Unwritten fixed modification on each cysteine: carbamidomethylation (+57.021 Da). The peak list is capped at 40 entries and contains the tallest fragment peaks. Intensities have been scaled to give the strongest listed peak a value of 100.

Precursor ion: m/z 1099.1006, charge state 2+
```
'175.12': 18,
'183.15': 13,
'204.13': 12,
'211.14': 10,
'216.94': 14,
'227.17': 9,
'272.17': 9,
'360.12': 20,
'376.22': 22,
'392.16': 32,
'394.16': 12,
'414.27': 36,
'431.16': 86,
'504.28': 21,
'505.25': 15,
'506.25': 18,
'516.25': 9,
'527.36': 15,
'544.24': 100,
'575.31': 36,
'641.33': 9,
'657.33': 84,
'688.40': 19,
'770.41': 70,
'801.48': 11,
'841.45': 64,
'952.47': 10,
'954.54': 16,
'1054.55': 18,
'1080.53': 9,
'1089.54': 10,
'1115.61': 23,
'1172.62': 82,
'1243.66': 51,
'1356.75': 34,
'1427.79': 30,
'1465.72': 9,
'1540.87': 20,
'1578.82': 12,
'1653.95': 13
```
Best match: (+26)-M(ox)ADAIILAIAGGQELLAQTQK
Confidence: 90%
Competing matches: -
Mods: an acetaldehyde adduct on the N-terminus and oxidation on M1
Error: +1.9 ppm
Matched intensity: 75%
Cleavages seen: 14 of 20
Source protein: Protein transport protein Sec31A (Sec31a, Q3UPL0)
Position in protein: 594-614
Matched peaks: b5 (544.24), b4 (431.16), b6 (657.33), y11 (1172.62), b7 (770.41), b8 (841.45), y12 (1243.66), y5 (575.31), y13 (1356.75), y14 (1427.79), y10 (1115.61), y3 (376.22), y4 (504.28), b3 (360.12), y15 (1540.87), y6 (688.40), b9 (954.54), y16 (1653.95), y7 (801.48), a5 (516.25), internal II (227.17)

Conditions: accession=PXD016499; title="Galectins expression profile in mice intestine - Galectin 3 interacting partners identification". Sampled organism(s): Mus musculus. The proteins were cleaved with trypsin. Fragmentation was done with HCD.